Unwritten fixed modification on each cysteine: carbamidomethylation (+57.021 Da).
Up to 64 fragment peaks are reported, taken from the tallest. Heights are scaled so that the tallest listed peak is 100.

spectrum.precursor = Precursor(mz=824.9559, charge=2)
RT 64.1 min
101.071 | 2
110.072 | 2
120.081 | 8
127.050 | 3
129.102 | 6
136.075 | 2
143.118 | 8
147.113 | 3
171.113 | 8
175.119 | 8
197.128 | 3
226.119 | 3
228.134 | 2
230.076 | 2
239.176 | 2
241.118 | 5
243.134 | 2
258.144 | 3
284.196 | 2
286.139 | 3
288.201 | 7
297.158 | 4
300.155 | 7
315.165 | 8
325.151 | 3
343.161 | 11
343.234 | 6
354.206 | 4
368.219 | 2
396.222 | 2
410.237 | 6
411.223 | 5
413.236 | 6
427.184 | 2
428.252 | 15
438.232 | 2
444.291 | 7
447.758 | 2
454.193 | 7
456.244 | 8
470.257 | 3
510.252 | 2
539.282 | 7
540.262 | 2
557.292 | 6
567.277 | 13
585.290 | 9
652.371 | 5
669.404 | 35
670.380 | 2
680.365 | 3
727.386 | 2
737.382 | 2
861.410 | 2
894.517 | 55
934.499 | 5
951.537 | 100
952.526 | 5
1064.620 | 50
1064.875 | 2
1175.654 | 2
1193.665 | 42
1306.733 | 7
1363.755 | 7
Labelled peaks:
- 175.119: y1 +R
- 288.201: y2 +L
- 444.291: y4 +GV
- 669.404: y6 +PQ
- 894.517: y8 +PQ
- 447.758: y8 2+
- 951.537: y9 +G
- 1064.620: y10 +L
- 1193.665: y11 +E
- 1306.733: y12 +L
- 1363.755: y13 +G
- 286.139: b3 +N[Deamidated]GL
- 343.161: b4 +G
- 456.244: b5 +L
- 585.290: b6 +E
- 652.371: y6-NH3
- 934.499: y9-NH3
- 1175.654: y11-H2O
- 325.151: b4-H2O
- 438.232: b5-H2O
- 567.277: b6-H2O
- 680.365: b7-H2O
- 737.382: b8-H2O
- 258.144: a3
- 315.165: a4
- 428.252: a5
- 557.292: a6
- 143.118: GL-CO internal
- 171.113: GL internal
- 226.119: PQ internal
- 228.134: GLG internal
- 243.134: LE internal
- 284.196: LGL internal
- 300.155: GLE internal
- 396.222: LGPQ internal
- 413.236: LGLE internal
- 101.071: imm(Q)
Likeliest peptide: N[Deamidated]GLGLELGPQPQGVLR (confident)
Formula: C72H121N21O23
Calculated mass: 1647.8944 Da
Precursor mass error: +1.7 ppm
Intensity explained: 82%
Bond coverage: 10 of 15
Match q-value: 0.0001
From protein: N-acyl-aromatic-L-amino acid amidohydrolase (carboxylate-forming) (ACY3, Q96HD9)
Residues: 173-188
Organism: Homo sapiens
Observed mass: 1647.897 Da
Order not fixed by the main ion series: N1-L3, P9-Q10, P11-Q12, G13-V14

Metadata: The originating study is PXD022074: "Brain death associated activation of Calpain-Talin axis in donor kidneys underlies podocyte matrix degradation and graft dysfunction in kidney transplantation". The sample is from Homo sapiens. The peptides result from digestion with trypsin. The instrument was Q Exactive HF.